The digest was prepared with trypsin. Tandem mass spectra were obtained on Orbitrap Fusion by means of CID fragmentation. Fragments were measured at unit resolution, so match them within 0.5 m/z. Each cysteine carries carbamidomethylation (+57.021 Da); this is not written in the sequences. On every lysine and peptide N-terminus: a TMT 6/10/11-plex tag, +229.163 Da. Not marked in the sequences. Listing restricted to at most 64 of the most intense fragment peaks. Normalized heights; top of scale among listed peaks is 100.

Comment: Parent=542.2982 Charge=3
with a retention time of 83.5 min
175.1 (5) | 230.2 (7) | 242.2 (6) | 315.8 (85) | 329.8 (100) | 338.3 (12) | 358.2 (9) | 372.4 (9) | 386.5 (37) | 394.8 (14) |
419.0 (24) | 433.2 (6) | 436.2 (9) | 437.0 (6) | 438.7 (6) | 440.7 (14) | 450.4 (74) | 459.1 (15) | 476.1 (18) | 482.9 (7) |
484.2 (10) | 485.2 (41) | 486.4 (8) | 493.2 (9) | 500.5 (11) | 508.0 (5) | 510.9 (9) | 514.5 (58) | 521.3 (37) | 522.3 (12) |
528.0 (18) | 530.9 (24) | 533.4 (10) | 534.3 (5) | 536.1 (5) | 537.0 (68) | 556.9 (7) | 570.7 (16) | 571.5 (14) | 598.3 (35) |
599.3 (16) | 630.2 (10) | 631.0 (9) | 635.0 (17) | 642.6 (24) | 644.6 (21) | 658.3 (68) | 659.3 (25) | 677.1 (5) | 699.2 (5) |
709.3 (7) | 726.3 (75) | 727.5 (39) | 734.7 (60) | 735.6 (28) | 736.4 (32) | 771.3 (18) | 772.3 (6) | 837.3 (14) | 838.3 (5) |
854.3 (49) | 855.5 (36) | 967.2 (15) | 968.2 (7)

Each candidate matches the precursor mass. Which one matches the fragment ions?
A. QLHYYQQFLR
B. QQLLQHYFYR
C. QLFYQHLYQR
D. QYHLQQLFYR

Chosen: D (QYHLQQLFYR).

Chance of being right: 99%
Peak labels: 175.1 y1 +R, 485.2 y3 +FY, 598.3 y4 +L, 726.3 y5 +Q, 854.3 y6 +Q, 484.2 y7(2+) +L, 358.2 b1 +Q, 521.3 b2 +Y, 658.3 b3 +H, 329.8 b3(2+), 771.3 b4 +L, 450.4 b5(2+) +Q, 514.5 b6(2+) +Q, 570.7 b7(2+) +L, 644.6 b8(2+) +F, 709.3 y5-NH3, 493.2 a2, 630.2 a3, 522.3 b2 M+1, 599.3 y4 M+1, 659.3 b3 M+1, 772.3 b4 M+1